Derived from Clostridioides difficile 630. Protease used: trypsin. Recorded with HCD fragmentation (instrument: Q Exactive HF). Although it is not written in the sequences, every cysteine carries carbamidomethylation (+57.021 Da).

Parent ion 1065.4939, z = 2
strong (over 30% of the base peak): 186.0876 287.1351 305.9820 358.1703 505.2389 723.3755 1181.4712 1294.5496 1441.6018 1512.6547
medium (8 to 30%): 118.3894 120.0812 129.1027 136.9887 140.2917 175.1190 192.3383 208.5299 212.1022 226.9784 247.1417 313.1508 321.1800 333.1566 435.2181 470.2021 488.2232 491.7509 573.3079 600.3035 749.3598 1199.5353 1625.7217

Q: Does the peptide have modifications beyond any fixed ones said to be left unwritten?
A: Nope.

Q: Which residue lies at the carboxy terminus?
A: It is lysine (K).

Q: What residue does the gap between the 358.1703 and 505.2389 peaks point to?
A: Gap 147.0686: phenylalanine (F), residue mass 147.0684.

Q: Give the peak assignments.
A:
321.1800 y3
435.2181 y4
749.3598 y6
1181.4712 y10
1294.5496 y11
1441.6018 y12
1512.6547 y13
1625.7217 y14
358.1703 b4
505.2389 b5
129.1027 y1-18
212.1022 b3-18
600.3035 b6-18
186.0876 GQ internal
287.1351 TGQ internal
333.1566 GQF internal
120.0812 imm. F

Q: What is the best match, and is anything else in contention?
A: ATGQFIAFLDSDDQWNSSK
Confidence: secure